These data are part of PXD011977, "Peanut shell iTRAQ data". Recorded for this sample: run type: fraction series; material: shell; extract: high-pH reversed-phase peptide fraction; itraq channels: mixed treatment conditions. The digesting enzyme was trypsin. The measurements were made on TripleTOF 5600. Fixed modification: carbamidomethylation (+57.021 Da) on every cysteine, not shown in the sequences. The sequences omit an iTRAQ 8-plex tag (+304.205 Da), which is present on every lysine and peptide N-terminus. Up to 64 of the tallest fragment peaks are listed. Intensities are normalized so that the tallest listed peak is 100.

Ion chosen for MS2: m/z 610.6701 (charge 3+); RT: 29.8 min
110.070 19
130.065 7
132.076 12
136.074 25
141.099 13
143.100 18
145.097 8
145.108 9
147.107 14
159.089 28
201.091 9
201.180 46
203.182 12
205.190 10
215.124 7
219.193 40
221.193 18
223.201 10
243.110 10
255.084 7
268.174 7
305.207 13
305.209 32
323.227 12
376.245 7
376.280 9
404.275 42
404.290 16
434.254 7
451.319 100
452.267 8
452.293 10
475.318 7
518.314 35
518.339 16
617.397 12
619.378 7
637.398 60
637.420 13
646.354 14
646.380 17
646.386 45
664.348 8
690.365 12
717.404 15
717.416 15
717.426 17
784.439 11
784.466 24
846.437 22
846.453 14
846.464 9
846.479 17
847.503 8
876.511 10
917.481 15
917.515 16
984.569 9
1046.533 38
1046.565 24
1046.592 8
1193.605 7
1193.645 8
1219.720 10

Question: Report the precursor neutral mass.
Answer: 1828.988 Da, which is the difference m/z − 1.00728 multiplied by 3.

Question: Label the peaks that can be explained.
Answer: 305.209 is tag ion, 376.280 is a1, 404.275 is b1, 451.319 is y1, 518.314 is b2, 637.398 is y2, 646.380 is b3, 717.416 is b4, 784.466 is y3, 846.464 is b5, 917.515 is b6, 1046.533 is b7, 1193.605 is b8

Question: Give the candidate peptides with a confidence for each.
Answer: VNQAEAEFWK - 0.99

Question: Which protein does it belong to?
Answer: FAD-binding PCMH-type domain-containing protein (Ahy_A02g007784, A0A445EDF0), residues 404 to 413; number of other genes with the same peptide: 1.